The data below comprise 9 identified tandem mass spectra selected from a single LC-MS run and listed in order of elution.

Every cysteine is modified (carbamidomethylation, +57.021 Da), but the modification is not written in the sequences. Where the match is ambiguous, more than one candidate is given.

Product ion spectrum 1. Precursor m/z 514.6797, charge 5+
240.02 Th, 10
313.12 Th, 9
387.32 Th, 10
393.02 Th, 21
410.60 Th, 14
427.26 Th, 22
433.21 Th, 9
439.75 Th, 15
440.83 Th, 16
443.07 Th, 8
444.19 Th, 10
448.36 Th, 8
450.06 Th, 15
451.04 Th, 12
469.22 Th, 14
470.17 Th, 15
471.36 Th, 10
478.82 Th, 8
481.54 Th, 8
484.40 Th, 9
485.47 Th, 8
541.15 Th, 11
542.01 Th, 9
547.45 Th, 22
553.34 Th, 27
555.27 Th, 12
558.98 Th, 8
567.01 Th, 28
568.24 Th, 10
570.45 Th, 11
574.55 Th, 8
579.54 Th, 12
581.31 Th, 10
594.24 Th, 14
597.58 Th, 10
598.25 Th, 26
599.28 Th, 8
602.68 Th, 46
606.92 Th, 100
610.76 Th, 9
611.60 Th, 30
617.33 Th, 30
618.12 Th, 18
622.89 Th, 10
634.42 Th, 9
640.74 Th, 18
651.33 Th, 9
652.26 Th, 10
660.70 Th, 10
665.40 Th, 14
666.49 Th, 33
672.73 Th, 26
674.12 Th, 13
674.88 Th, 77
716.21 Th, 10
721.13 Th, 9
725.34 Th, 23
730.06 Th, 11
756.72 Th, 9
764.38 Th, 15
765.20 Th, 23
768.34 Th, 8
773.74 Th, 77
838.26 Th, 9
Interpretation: KQAVKPSGVEPTNTSRANAQKKTE - 0.90
Peak labels:
b4: 427.26
b9 2+: 448.36
b5: 555.27
y15 3+: 558.98
y11 2+: 617.33
y14 2+: 773.74
y15 2+: 838.26

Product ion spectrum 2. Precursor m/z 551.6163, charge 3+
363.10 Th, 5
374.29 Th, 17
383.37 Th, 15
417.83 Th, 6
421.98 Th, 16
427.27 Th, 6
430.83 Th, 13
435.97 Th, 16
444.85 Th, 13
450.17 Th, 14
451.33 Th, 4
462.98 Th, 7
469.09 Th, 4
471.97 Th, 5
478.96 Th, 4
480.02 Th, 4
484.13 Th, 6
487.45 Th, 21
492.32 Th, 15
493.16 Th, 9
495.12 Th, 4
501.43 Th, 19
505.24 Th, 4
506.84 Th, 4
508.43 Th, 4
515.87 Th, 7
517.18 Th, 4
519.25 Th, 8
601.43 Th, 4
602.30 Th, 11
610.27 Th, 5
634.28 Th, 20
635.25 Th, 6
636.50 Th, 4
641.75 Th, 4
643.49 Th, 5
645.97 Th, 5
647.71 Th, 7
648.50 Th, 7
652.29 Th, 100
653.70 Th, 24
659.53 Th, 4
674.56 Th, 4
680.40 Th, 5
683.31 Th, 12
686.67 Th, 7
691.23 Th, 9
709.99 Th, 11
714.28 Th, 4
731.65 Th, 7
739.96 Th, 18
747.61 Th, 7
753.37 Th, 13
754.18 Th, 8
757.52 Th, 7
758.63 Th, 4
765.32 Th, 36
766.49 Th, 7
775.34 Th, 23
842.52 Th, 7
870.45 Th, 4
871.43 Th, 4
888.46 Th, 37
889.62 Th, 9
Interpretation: SSLAKSNSLLDSSKSE - 0.99
Peak labels:
y3: 363.10
y7 2+: 383.37
y8-H2O 2+: 430.83
b9 2+: 444.85
y4: 450.17
y4 isotope: 451.33
b10-H2O 2+: 492.32
b10 2+: 501.43
y5-H2O: 519.25
b12 2+: 602.30
y6-H2O: 634.28
y6: 652.29
y13 2+: 683.31
b14 2+: 709.99
y14 2+: 739.96
b15 2+: 753.37
y7: 765.32
y7 isotope: 766.49
b8: 775.34
b9-H2O: 870.45
b9: 888.46
b9 isotope: 889.62

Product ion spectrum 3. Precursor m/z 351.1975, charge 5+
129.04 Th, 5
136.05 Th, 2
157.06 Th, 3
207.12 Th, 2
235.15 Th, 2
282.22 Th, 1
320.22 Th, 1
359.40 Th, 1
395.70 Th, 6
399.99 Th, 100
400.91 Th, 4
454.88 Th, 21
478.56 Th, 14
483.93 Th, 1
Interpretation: GVYAGAHAGKYIKAAKF - 0.90
Peak labels:
a2: 129.04
b2: 157.06
y13 3+: 454.88
y14 3+: 478.56

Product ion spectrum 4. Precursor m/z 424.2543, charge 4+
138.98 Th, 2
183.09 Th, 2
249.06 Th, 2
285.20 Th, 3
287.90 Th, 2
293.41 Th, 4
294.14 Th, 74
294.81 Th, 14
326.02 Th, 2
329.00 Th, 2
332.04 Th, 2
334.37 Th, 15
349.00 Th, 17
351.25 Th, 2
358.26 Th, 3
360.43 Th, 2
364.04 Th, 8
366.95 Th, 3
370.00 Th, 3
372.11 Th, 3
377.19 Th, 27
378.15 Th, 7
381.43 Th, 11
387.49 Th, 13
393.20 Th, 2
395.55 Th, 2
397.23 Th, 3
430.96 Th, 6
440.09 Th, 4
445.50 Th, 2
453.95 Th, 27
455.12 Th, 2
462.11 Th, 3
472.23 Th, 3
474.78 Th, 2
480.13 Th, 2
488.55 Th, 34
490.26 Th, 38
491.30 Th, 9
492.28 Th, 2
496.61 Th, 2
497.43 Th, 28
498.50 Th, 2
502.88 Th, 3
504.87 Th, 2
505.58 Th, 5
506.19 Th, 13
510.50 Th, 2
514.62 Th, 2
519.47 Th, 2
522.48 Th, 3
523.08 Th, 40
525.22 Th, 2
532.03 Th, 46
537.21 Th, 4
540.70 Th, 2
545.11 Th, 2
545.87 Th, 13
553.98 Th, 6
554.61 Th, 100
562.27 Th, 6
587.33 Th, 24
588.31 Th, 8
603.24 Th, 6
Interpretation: GQKIIRPLSNPIKTE - 0.99
Peak labels:
y5 2+: 294.14
b6 2+: 349.00
y3: 377.19
y3 isotope: 378.15
b8 2+: 453.95
b9-H2O 2+: 488.55
y4: 490.26
y4 isotope: 491.30
b9 2+: 497.43
b10 2+: 554.61
y5: 587.33
y5 isotope: 588.31

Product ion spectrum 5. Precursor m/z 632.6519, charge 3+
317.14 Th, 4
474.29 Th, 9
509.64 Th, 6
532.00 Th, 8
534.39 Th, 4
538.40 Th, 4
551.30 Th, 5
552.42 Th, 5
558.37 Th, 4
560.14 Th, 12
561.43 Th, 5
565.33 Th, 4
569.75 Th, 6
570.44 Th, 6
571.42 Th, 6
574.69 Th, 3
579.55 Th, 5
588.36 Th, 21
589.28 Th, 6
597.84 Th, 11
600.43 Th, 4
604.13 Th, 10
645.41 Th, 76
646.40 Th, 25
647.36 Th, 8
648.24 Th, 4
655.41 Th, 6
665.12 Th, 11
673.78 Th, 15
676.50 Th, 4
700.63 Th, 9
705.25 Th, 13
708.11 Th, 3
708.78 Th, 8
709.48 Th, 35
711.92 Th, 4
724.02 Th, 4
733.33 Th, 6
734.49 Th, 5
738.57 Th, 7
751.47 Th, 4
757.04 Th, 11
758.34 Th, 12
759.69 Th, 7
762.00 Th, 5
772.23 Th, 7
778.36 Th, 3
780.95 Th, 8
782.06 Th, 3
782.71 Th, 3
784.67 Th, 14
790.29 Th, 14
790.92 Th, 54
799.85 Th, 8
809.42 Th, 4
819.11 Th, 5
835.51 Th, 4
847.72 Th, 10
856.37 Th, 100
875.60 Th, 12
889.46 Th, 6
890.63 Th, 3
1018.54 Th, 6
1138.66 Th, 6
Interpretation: GQMYAQVTKMLGNGRIE - 0.99
Peak labels:
b3: 317.14
y4: 474.29
b5: 551.30
y10 2+: 560.14
y5: 588.36
y5 isotope: 589.28
y6: 645.41
y6 isotope: 646.40
y12 2+: 673.78
y13 2+: 708.78
b13 2+: 711.92
y7: 758.34
b7: 778.36
y14 2+: 790.29
y15 2+: 856.37
y8: 889.46
y8 isotope: 890.63
b10: 1138.66

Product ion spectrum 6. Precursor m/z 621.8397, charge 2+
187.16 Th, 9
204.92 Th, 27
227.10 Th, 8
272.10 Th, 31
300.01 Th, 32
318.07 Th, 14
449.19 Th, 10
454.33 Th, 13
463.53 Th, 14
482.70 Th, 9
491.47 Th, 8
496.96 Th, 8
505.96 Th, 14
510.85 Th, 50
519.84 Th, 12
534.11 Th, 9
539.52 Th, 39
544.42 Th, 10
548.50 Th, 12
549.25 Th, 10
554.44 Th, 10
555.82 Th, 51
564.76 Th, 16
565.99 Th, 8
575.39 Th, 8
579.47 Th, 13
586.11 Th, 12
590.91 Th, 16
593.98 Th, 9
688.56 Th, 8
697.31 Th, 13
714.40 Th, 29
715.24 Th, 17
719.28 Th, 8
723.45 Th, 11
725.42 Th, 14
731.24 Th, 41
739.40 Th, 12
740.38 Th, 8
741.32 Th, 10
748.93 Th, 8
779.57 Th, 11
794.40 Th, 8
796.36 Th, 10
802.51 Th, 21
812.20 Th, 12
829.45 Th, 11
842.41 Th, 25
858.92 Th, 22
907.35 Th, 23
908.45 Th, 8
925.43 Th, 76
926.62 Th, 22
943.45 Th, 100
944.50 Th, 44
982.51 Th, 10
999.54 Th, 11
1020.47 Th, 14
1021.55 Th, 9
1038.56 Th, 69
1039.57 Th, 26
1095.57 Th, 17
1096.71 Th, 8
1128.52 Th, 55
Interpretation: LWTKPDALLGE - 0.99
Peak labels:
y2: 204.92
a2: 272.10
b2: 300.01
y3: 318.07
y7: 714.40
y7 isotope: 715.24
b6: 741.32
b7-H2O: 794.40
y8: 842.41
b8-H2O: 907.35
b8: 925.43
b8 isotope: 926.62
y9: 943.45
y9 isotope: 944.50
b9-H2O: 1020.47
b9: 1038.56
b9 isotope: 1039.57
b10: 1095.57
b10 isotope: 1096.71

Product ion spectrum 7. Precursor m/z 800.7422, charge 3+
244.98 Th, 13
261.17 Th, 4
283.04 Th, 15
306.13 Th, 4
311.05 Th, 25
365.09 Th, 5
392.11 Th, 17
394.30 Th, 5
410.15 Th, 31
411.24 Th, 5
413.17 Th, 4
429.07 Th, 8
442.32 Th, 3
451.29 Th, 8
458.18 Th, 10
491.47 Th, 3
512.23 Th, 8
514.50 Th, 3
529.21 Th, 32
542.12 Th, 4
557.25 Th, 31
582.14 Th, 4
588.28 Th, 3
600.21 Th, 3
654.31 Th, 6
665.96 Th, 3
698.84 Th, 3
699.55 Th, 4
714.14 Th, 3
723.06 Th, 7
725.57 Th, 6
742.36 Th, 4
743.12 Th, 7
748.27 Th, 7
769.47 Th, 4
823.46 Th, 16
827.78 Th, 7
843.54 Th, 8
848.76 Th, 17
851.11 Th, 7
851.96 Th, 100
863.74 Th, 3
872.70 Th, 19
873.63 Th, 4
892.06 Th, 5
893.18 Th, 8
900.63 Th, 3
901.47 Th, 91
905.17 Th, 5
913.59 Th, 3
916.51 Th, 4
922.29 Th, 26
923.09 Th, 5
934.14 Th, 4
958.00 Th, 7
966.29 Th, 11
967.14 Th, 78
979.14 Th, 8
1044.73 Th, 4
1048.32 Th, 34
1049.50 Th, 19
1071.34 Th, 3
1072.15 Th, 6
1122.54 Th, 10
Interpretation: SAFYMVGSIDDAVKKAEKIAQE - 0.90
Peak labels:
b3: 306.13
y4-H2O: 442.32
b4-H2O: 451.29
b5-H2O: 582.14
y5: 588.28
b5: 600.21
y13 2+: 723.06
b8: 843.54
y17 2+: 901.47
y8: 916.51
y18 2+: 966.29
y9: 1044.73
y19 2+: 1048.32
b10: 1071.34

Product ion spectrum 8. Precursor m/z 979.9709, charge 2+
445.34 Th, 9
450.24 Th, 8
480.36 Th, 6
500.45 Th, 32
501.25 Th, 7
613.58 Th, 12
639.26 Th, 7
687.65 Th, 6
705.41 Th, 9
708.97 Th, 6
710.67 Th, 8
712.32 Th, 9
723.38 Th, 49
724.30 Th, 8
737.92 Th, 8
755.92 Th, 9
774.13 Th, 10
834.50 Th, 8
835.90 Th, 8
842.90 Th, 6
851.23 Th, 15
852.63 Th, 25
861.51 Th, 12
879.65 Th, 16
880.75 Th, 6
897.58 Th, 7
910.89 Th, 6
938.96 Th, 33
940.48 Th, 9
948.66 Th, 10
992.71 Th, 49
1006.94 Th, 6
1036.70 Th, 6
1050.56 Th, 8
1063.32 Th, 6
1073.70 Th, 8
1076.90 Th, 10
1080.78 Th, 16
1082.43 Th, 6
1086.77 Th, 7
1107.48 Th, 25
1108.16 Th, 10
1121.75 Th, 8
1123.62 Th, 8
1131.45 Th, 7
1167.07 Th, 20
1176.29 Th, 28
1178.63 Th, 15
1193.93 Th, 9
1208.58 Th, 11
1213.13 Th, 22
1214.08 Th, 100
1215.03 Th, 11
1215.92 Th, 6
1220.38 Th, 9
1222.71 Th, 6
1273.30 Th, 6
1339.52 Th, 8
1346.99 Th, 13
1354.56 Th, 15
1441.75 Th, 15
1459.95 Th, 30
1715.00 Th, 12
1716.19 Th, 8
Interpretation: SFSNDTNLLDPAALPSAPE - 0.90
Peak labels:
y5: 500.45
y5 isotope: 501.25
y6: 613.58
y9: 852.63
b8-H2O: 861.51
b8: 879.65
b8 isotope: 880.75
b9: 992.71
y11: 1080.78
y12: 1193.93
b14: 1459.95
b17: 1715.00
b17 isotope: 1716.19

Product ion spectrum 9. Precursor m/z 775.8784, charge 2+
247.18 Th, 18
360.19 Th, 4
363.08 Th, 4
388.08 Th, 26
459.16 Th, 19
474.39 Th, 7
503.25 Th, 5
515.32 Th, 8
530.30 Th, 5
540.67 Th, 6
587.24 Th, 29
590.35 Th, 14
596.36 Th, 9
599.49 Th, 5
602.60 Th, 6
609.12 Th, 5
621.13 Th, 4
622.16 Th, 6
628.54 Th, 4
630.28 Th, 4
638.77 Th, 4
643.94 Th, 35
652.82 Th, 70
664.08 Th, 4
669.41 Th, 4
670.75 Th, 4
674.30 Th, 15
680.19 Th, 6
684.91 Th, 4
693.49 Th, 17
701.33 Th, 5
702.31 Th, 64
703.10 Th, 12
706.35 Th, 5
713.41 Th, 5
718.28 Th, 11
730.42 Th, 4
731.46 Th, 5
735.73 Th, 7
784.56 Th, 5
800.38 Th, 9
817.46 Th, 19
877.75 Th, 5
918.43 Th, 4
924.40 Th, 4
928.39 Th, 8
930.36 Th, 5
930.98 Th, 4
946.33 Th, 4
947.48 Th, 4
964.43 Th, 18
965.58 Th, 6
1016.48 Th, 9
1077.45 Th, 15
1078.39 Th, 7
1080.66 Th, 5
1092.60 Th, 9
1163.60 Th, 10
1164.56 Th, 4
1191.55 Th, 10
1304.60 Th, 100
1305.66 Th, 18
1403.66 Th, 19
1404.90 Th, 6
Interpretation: [Gln->pyro-Glu]-QIYAQSQQFNIVE - 0.99
Peak labels:
y2: 247.18
b3: 388.08
b4: 459.16
b5: 587.24
b6: 674.30
y6-H2O: 731.46
b8: 930.36
y8: 964.43
y8 isotope: 965.58
b9: 1077.45
b9 isotope: 1078.39
y9: 1092.60
y10: 1163.60
y10 isotope: 1164.56
b10: 1191.55
b11: 1304.60
b11 isotope: 1305.66
b12: 1403.66

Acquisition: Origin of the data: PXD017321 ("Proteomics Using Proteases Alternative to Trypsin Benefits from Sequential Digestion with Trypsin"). Sample origin: Schizosaccharomyces pombe OY26. The sample: strain: oy26; material: whole cell lysate; extract: in-gel digest with GluC. The protein sample was treated with Glu-C for digestion. Note that the data were acquired on LTQ Orbitrap Elite with CID fragmentation. Fragment tolerance: 0.5 m/z.